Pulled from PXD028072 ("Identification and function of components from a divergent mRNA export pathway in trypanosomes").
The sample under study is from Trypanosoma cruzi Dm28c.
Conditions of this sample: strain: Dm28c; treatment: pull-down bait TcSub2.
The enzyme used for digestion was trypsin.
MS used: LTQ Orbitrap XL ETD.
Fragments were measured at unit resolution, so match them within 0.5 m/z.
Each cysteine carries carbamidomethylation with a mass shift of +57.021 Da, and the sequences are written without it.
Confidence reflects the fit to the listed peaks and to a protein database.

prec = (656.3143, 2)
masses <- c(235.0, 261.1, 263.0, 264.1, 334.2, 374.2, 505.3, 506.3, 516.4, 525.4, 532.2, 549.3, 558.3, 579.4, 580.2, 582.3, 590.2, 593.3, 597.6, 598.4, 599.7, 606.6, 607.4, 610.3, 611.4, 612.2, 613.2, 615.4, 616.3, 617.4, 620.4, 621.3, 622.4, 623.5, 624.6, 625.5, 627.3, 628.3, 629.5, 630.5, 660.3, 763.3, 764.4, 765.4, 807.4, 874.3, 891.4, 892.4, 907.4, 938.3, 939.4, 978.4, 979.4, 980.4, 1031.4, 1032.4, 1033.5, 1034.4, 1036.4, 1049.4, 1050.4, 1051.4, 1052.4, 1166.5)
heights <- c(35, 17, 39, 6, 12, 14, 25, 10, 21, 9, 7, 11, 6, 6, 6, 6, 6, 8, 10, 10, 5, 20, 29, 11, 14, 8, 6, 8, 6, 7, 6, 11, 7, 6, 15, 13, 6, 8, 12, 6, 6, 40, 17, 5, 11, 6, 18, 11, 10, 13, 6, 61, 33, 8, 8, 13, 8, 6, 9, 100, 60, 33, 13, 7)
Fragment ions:
y2+	261.1
y3+	374.2
y4+	505.3
y6+	763.3
y7+	891.4
y8+	978.4
y9+	1049.4
y9++	525.4
b2+	263.0
b3+	334.2
b5+	549.3
b7+	807.4
b8+	938.3
y7-NH3+	874.3
y9-H2O+	1031.4
y9-NH3+	1032.4
y9-H2O++	516.4
b5-NH3+	532.2
b6-H2O+	660.3
a2+	235.0
y4+ 13C	506.3
y6+ 13C	764.4
y7+ 13C	892.4
b8+ 13C	939.4
y8+ 13C	979.4
y9-NH3+ 13C	1033.5
y9+ 13C	1050.4
Peptide: VYASQEEMINK, confident, 99%
Modifications: none
Monoisotopic mass: 1310.6177 Da
Bond coverage: 7 of 10
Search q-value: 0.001
From protein: Uncharacterized protein (TCDM_02558, V5BLI8)
Residues: 147-157
Protein's organism: Trypanosoma cruzi
Measured neutral mass: 1310.614 Da
Stretches of unproven order: V1-Y2, N10-K11